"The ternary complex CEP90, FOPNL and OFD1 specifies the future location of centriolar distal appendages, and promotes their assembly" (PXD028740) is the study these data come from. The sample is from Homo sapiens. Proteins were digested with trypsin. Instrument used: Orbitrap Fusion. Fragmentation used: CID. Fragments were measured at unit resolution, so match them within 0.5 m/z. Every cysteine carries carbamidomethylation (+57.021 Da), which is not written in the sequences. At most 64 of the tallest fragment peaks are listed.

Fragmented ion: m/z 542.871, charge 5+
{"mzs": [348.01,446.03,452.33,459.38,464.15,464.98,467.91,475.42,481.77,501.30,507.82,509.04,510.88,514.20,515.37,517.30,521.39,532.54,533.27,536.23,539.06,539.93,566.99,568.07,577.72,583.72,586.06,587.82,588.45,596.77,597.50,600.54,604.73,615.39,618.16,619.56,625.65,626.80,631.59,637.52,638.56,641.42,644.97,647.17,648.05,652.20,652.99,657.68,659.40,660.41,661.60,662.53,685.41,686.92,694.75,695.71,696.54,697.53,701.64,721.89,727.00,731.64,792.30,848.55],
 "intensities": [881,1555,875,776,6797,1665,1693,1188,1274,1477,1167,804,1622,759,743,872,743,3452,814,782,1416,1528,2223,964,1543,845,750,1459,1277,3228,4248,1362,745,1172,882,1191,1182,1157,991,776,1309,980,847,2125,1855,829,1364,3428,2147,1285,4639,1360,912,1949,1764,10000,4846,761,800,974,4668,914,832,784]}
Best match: HIKEEPLSEEEPCTSTAIASPEKK (confidence 90%)
Elemental formula: C115H188N30O43S; Monoisotopic mass: 2709.3167 Da; Bonds covered: 7 of 23; Protein match: Nucleolar protein 58 (NOP58, Q9Y2X3); Protein's organism: Homo sapiens; Neutral mass: 2709.319 Da
What each peak is: y4 at 501.30 | y5 at 588.45 | y6 at 659.40 | y13++ at 695.71 | y13+++ at 464.15 | b5 at 637.52 | b9++ at 532.54 | b10++ at 596.77 | b11++ at 661.60 | y12++ or b17+++ at 647.17